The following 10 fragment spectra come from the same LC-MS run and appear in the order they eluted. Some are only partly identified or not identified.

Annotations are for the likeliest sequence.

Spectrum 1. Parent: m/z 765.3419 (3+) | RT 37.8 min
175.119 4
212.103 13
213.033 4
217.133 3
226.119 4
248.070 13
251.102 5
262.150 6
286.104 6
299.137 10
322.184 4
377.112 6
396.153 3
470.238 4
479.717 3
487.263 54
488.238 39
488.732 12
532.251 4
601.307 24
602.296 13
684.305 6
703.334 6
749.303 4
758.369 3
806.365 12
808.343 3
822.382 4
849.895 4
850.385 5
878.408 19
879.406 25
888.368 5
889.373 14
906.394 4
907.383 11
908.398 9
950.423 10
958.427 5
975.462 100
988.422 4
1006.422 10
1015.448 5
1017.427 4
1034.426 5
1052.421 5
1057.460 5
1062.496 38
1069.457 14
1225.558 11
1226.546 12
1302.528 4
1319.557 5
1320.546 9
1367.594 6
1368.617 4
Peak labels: 175.119 [y1] | 262.150 [y2] | 487.263 [y4] | 601.307 [y5] | 878.408 [y7] | 975.462 [y8] | 488.238 [y8 2+] | 1062.496 [y9] | 1225.558 [y10] | 906.394 [b8] | 1069.457 [b9] | 1319.557 [b11] | 470.238 [y4-NH3] | 958.427 [y8-NH3] | 479.717 [y8-NH3 2+] | 889.373 [b8-NH3] | 1052.421 [b9-NH3] | 1302.528 [b11-NH3] | 212.103 [int PN] | 226.119 [int PQ] | 251.102 [int YS] | 299.137 [int SPN]
Proposed peptides:
1. FN[+0.9840]KNNEGTYYSPNYNPQSR - weak
2. FNKNN[+0.9840]EGTYYSPNYNPQSR - very weak
3. FNKN[+0.9840]NEGTYYSPNYNPQSR - very weak

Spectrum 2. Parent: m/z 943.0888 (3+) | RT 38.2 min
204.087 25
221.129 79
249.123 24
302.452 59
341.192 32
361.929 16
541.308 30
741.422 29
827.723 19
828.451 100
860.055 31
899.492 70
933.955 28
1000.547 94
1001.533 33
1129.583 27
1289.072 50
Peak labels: 341.192 [y3] | 541.308 [y5] | 741.422 [y7] | 828.451 [y8] | 899.492 [y9] | 1000.547 [y10] | 1129.583 [y11] | 249.123 [b2] | 221.129 [a2]
Proposed peptides:
1. FTPTETN[+0.9840]KAEQC[+57.0215]C[+57.0215]EETASSISLHGK isolated at M+1 - moderate
2. FTPTETNKAEQ[+0.9840]C[+57.0215]C[+57.0215]EETASSISLHGK isolated at M+1 - very weak

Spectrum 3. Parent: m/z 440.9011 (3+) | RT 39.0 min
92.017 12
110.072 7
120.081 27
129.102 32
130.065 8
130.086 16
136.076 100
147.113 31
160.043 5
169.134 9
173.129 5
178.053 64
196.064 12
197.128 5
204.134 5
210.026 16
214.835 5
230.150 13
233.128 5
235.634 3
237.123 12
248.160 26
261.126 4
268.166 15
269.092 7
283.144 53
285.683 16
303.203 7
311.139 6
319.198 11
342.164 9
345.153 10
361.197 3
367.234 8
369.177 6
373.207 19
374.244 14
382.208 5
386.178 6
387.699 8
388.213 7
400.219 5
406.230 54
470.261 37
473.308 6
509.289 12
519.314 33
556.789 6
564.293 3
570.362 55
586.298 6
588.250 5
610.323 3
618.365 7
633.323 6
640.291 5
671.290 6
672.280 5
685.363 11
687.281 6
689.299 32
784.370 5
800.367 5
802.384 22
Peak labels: 147.113 [y1] | 248.160 [y2] | 319.198 [y3] | 406.230 [y4] | 519.314 [y5] | 509.289 [y9 2+] | 610.323 [y10 2+] | 689.299 [b5] | 345.153 [b5 2+] | 802.384 [b6] | 129.102 [y1-H2O] | 130.086 [y1-NH3] | 230.150 [y2-H2O] | 671.290 [b5-H2O] | 672.280 [b5-NH3] | 784.370 [b6-H2O] | 373.207 [int ISAT] | 386.178 [int RND] | 588.250 [int W[+15.9949]RND]
Proposed peptides:
1. TW[+15.9949]RNDLISATK - moderate

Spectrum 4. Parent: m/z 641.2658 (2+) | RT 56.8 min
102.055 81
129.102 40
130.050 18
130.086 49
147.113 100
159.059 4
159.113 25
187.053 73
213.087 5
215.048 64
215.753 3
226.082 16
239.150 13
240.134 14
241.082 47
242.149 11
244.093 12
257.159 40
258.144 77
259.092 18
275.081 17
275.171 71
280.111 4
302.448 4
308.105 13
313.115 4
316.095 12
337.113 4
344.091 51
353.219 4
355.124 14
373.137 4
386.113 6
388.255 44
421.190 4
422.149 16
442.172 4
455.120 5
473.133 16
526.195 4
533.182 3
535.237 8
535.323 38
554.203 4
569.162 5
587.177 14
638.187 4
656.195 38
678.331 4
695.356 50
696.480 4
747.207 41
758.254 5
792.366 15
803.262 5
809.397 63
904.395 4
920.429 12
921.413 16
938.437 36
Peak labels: 147.113 [y1] | 275.171 [y2] | 388.255 [y3] | 535.323 [y4] | 695.356 [y5] | 809.397 [y6] | 938.437 [y7] | 215.048 [b2] | 344.091 [b3] | 473.133 [b4] | 587.177 [b5] | 747.207 [b6] | 129.102 [y1-H2O] | 130.086 [y1-NH3] | 257.159 [y2-H2O] | 258.144 [y2-NH3] | 678.331 [y5-NH3] | 792.366 [y6-NH3] | 920.429 [y7-H2O] | 921.413 [y7-NH3] | 455.120 [b4-H2O] | 569.162 [b5-H2O] | 187.053 [a2] | 316.095 [a3] | 226.082 [int EN-H2O] | 241.082 [int EE-H2O] | 242.149 [int IQ] | 244.093 [int EN] | 259.092 [int EE] | 275.081 [int NC[+57.0215]] | 280.111 [int C[+57.0215]F-CO] | 308.105 [int C[+57.0215]F] | 355.124 [int EEN-H2O] | 373.137 [int EEN] | 421.190 [int C[+57.0215]FI] | 422.149 [int NC[+57.0215]F] | 535.237 [int NC[+57.0215]FI] | 102.055 [E immonium]
Proposed peptides:
1. C[+39.9949]AEENC[+57.0215]FIQK - moderate

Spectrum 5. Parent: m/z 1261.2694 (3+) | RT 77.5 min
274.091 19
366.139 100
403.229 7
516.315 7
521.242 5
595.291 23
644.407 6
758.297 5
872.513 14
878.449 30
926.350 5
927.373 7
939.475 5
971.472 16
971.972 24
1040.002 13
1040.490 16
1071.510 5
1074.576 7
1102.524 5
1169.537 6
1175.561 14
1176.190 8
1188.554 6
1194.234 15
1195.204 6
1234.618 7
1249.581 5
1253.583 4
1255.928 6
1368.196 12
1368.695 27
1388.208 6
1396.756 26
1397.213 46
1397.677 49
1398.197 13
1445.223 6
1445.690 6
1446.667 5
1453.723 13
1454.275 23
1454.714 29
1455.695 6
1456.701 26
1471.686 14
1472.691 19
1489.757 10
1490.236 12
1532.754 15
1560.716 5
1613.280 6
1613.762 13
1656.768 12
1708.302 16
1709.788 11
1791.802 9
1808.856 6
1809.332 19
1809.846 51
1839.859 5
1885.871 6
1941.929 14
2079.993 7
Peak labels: 403.229 [y4] | 516.315 [y5] | 644.407 [y6] | 872.513 [y8] | 1074.576 [y10] | 1397.677 [y12] | 1560.716 [y13] | 1941.929 [y17] | 971.472 [y17 2+] | 1040.002 [y18 2+] | 1234.618 [y21 2+] | 1368.196 [y24 2+] | 1489.757 [y27 2+] | 1613.280 [y29 2+] | 1656.768 [y30 2+] | 1194.234 [y33 3+] | 1839.859 [b18] | 1388.208 [y25-NH3 2+] | 1445.223 [y26-H2O 2+] | 1445.690 [y26-NH3 2+] | 1102.524 [b22-NH3 2+] | 1808.856 [b34-H2O 2+] | 1809.332 [b34-NH3 2+] | 971.972 [y17 2+ iso1] | 1368.695 [y24 2+ iso1] | 1809.846 [b34-NH3 2+ iso1]
Proposed peptides:
1. SLGPNSC[+57.0215]SAN[+0.9840]GPGLYLIHGPNLYC[+57.0215]YSDVEKLNAAK isolated at M+1 - weak
2. SLGPNSC[+57.0215]SAN[+0.9840]GPGLYLIHGPN[+0.9840]LYC[+57.0215]YSDVEKLNAAK - very weak
3. SLGPN[+0.9840]SC[+57.0215]SAN[+0.9840]GPGLYLIHGPNLYC[+57.0215]YSDVEKLNAAK - very weak

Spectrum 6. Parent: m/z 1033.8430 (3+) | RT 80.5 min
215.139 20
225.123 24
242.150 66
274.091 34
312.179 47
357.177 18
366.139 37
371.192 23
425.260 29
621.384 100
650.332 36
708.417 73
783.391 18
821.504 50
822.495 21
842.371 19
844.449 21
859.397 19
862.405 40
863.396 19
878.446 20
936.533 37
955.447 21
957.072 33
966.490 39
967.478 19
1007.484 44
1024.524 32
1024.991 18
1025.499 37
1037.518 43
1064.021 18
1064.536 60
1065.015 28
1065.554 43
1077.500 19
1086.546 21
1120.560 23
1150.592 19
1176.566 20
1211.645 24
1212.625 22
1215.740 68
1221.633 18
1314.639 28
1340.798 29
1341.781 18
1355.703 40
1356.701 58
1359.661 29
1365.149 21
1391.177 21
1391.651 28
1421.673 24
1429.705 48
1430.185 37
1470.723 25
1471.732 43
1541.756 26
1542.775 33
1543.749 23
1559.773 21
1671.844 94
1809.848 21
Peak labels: 312.179 [y2] | 425.260 [y3] | 621.384 [y5] | 708.417 [y6] | 821.504 [y7] | 936.533 [y8] | 1065.554 [y9] | 1212.625 [y10] | 650.332 [y11 2+] | 1356.701 [y12] | 1471.732 [y13] | 1542.775 [y14] | 1007.484 [y18 2+] | 1064.021 [y19 2+] | 1120.560 [y20 2+] | 242.150 [b2] | 371.192 [b3] | 859.397 [b7] | 225.123 [b2-NH3] | 842.371 [b7-NH3] | 955.447 [b8-NH3]
Proposed peptides:
1. LQETSNWLLSQQQADGSFQ[+0.9840]DLSPVIHR isolated at M+1 - moderate
2. LQETSNWLLSQQQ[+0.9840]ADGSFQDLSPVIHR isolated at M+1 - very weak

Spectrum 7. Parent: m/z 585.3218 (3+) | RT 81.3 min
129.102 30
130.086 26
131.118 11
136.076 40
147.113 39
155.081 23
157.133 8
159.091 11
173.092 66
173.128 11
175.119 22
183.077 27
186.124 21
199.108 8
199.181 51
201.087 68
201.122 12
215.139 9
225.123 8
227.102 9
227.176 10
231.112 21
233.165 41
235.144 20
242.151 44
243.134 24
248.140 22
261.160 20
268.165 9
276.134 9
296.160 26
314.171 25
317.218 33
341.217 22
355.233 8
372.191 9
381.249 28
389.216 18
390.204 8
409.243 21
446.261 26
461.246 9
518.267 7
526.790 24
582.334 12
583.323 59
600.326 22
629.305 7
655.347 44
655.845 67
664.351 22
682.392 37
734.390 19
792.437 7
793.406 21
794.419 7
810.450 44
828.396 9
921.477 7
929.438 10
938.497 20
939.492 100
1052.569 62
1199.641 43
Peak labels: 147.113 [y1] | 317.218 [y3] | 446.261 [y4] | 583.323 [y5] | 682.392 [y6] | 810.450 [y7] | 939.492 [y8] | 1052.569 [y9] | 526.790 [y9 2+] | 1199.641 [y10] | 600.326 [y10 2+] | 664.351 [y11 2+] | 201.087 [b2] | 314.171 [b3] | 129.102 [y1-H2O] | 130.086 [y1-NH3] | 921.477 [y8-H2O] | 461.246 [y8-H2O 2+] | 655.347 [y11-H2O 2+] | 655.845 [y11-NH3 2+] | 183.077 [b2-H2O] | 296.160 [b3-H2O] | 409.243 [b4-H2O] | 173.092 [a2] | 199.181 [int LI-CO] | 215.139 [int LE-CO] | 225.123 [int LE-H2O] | 227.176 [int LI] | 233.165 [int FL-CO] | 242.151 [int IQ] | 243.134 [int LE] | 248.140 [int QF-CO] | 261.160 [int FL] | 276.134 [int QF] | 355.233 [int LIQ] | 372.191 [int FLE-H2O] | 389.216 [int IQF] | 390.204 [int FLE]
Proposed peptides:
1. EALIQFLEQVHQ[+0.9840]GIK - very strong

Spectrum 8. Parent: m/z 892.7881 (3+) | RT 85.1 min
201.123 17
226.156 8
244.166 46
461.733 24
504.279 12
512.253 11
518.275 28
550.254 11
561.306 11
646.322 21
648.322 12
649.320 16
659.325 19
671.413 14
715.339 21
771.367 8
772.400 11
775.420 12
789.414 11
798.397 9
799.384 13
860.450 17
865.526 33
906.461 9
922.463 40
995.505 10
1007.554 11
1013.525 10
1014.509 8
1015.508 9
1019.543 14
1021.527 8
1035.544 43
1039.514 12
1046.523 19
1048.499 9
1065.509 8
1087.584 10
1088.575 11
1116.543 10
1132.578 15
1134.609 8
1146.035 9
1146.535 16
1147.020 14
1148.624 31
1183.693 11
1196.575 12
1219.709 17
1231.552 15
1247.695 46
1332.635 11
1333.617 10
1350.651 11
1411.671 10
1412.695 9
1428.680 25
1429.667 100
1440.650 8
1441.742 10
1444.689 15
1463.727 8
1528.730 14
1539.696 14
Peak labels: 512.253 [y4] | 659.325 [y5] | 772.400 [y6] | 1015.508 [y8] | 1116.543 [y9] | 1231.552 [y10] | 1332.635 [y11] | 1429.667 [y12] | 715.339 [y12 2+] | 1528.730 [y13] | 775.420 [b6] | 922.463 [b7] | 461.733 [b7 2+] | 1035.544 [b8] | 518.275 [b8 2+] | 1148.624 [b9] | 1247.695 [b10] | 550.254 [y9-NH3 2+] | 1411.671 [y12-H2O] | 1183.693 [b10-CH4SO] | 1007.554 [a8] | 1219.709 [a10]
Proposed peptides:
1. FNRPFLM[+15.9949]IIVPTDTQ[+0.9840]NIFFMSK - weak
2. FNRPFLM[+15.9949]IIVPTDTQN[+0.9840]IFFMSK - weak

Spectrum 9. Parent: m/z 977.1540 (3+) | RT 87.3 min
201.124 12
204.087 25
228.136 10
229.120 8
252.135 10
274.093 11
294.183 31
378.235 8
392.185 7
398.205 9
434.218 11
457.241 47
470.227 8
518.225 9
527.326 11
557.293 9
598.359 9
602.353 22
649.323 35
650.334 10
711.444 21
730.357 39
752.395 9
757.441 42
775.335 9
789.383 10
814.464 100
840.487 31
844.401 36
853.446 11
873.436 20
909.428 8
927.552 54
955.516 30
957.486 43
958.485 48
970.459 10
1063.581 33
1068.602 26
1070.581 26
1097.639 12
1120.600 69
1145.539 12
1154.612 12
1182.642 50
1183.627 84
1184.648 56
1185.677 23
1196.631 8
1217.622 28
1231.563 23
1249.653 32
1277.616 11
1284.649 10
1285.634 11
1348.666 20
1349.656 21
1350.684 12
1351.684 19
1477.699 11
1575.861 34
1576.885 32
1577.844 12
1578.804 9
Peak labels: 294.183 [y2] | 457.241 [y3] | 730.357 [y5] | 844.401 [y6] | 957.486 [y7] | 1070.581 [y8] | 1217.622 [y9] | 1348.666 [y10] | 789.383 [y12 2+] | 873.436 [y14 2+] | 527.326 [b5] | 598.359 [b6] | 711.444 [b7] | 840.487 [b8] | 955.516 [b9] | 1068.602 [b10] | 1183.627 [b11] | 1351.684 [b13] | 1284.649 [y10-CH4SO] | 398.205 [int PATQ] | 958.485 [y7 iso1]
Proposed peptides:
1. GLIKDALEN[+0.9840]IDPATQMM[+15.9949]ILNC[+57.0215]IYFK isolated at M+1 - moderate
2. GLIKDALEN[+0.9840]IDPATQ[+0.9840]MM[+15.9949]ILNC[+57.0215]IYFK - very weak

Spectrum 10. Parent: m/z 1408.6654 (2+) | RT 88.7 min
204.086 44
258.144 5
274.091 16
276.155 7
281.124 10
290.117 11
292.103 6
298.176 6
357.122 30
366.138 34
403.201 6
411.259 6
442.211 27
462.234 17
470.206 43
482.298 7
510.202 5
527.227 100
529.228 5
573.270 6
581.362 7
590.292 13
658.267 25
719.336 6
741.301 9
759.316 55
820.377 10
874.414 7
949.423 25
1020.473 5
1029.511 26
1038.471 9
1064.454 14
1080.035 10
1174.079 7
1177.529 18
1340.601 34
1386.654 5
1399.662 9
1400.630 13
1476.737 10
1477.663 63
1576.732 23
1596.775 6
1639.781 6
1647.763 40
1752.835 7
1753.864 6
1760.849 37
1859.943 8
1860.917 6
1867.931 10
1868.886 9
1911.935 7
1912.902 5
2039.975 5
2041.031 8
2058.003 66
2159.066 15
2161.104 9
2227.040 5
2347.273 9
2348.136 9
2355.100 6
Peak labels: 820.377 [y7] | 949.423 [y8] | 298.176 [b3] | 1867.931 [b19] | 2227.040 [b22] | 1752.835 [b18-H2O] | 1753.864 [b18-NH3] | 1399.662 [p-H2O 2+]
Proposed peptides:
1. LSPQTGTPGTTAVSSNRDPEDDGC[+57.0215]LLK - weak

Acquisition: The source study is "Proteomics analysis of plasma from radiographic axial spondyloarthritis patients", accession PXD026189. The biological material was derived from Homo sapiens. The enzyme used for digestion was trypsin. Instrument | Q Exactive HF.